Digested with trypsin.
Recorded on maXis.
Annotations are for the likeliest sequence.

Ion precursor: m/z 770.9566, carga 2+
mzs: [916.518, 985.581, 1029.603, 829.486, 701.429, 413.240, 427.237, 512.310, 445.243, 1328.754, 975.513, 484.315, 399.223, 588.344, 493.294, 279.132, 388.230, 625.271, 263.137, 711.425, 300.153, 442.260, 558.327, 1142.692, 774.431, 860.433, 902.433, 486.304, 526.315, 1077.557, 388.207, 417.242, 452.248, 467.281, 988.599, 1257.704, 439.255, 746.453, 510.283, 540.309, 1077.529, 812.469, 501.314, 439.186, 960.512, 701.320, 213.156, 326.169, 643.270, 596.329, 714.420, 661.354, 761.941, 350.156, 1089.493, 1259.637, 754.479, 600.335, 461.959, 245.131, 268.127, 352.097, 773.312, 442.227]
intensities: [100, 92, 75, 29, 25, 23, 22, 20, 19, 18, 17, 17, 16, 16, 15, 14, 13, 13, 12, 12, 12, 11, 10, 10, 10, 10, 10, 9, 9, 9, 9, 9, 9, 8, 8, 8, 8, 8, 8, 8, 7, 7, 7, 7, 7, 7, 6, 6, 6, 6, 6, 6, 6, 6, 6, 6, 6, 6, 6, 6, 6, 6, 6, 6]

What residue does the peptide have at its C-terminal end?
Arginine, symbol R.

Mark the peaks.
y_3 at 388.230, y_4 at 501.314, y_5 at 588.344, y_6 at 701.429, y_7 at 829.486, y_8 at 916.518, y_9 at 1029.603, y_10 at 1142.692, y_11 at 1257.704, y_12 at 1328.754, y_13++ at 714.420, b_2 at 213.156, b_4 at 399.223, b_5 at 512.310, y_7-NH3 at 812.469, a_5 at 484.315, precursor-H2O++ at 761.941, ADL internal at 300.153, ADLL internal at 413.240

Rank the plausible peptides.
LVADLLSQLSLNVR - 0.99